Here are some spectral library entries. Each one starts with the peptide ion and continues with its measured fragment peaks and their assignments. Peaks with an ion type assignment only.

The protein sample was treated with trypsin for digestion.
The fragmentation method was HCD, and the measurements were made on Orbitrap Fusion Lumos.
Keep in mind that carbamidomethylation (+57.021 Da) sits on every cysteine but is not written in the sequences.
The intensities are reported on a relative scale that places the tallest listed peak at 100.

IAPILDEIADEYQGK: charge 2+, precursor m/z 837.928
157.132 : 6 "a2"; 169.096 : 5 "int AP"; 183.148 : 77 "int PI-CO"; 185.127 : 9 "b2"; 186.086 : 3 "int QG"; 199.179 : 6 "int IL-CO"; 204.133 : 8 "y2"; 211.142 : 52 "int PI"; 227.174 : 6 "int IL"; 243.132 : 3 "int EI"
245.075 : 4 "int DE"; 282.179 : 15 "b3"; 314.182 : 4 "y3-H2O"; 315.164 : 6 "y3-NH3"; 316.112 : 4 "int ADE"; 324.226 : 18 "int PIL"; 332.190 : 16 "y3"; 358.158 : 9 "int LDE"; 367.267 : 7 "a4"; 395.263 : 10 "b4"
439.252 : 29 "int PILD"; 495.252 : 17 "y4"; 568.294 : 18 "int PILDE"; 624.295 : 17 "y5"; 681.376 : 11 "int PILDEI"; 736.862 : 6 "y13-H2O(2+)"; 739.320 : 28 "y6"; 745.866 : 36 "y13(2+)"; 752.415 : 9 "b7"; 781.388 : 5 "y14(2+)"
810.357 : 53 "y7"; 923.441 : 26 "y8"; 1034.470 : 7 "y9-H2O"; 1052.484 : 27 "y9"; 1167.508 : 68 "y10"; 1262.586 : 6 "y11-H2O"; 1263.574 : 5 "y11-NH3"; 1280.592 : 100 "y11"; 1393.674 : 17 "y12"; 1490.728 : 20 "y13"
Assignment confidence: very high

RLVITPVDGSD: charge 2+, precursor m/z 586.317
134.044 : 12 "y1"; 145.060 : 7 "int GS"; 169.133 : 13 "int PV-CO"; 173.055 : 6 "int DG"; 197.127 : 6 "int PV"; 203.065 : 16 "y2-H2O"; 221.075 : 29 "y2"; 260.086 : 30 "y3-H2O"; 278.097 : 6 "y3"; 283.194 : 8 "b5-H2O(2+)"
298.173 : 4 "int TPV"; 312.154 : 31 "int PVD"; 331.720 : 16 "b6-H2O(2+)"; 340.724 : 8 "b6(2+)"; 369.174 : 5 "int PVDG"; 369.260 : 13 "b3"; 375.113 : 17 "y4-H2O"; 393.122 : 8 "y4"; 413.200 : 6 "int TPVD"; 454.348 : 13 "a4"
456.205 : 5 "int PVDGS"; 482.343 : 33 "b4"; 555.394 : 10 "a5"; 565.379 : 38 "b5-H2O"; 571.234 : 9 "y6-H2O"; 583.390 : 100 "b5"; 589.243 : 20 "y6"; 690.288 : 7 "y7"; 751.514 : 46 "a7"; 779.510 : 60 "b7"
894.535 : 57 "b8"; 951.556 : 39 "b9"
Assignment confidence: very high

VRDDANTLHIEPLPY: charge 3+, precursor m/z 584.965
227.101 : 3 "int EP"; 251.148 : 4 "int LH"; 279.132 : 100 "y2"; 340.185 : 5 "int IEP"; 362.181 : 3 "int HIE-H2O"; 377.675 : 2 "b7-H2O(2+)"; 380.191 : 3 "int HIE"; 386.681 : 2 "b7(2+)"; 477.243 : 3 "int HIEP"; 486.228 : 8 "b4"
502.746 : 3 "b9-H2O(2+)"; 511.752 : 83 "b9(2+)"; 568.293 : 19 "b10(2+)"; 623.808 : 3 "b11-H2O(2+)"; 632.814 : 66 "b11(2+)"; 681.340 : 47 "b12(2+)"; 737.882 : 12 "b13(2+)"; 754.341 : 2 "b7-H2O"; 772.354 : 10 "b7"; 857.442 : 10 "a8"
867.429 : 5 "b8-H2O"; 885.436 : 47 "b8"; 994.495 : 2 "a9"; 1022.495 : 17 "b9"; 1135.578 : 5 "b10"; 1264.620 : 8 "b11"
Assignment confidence: very high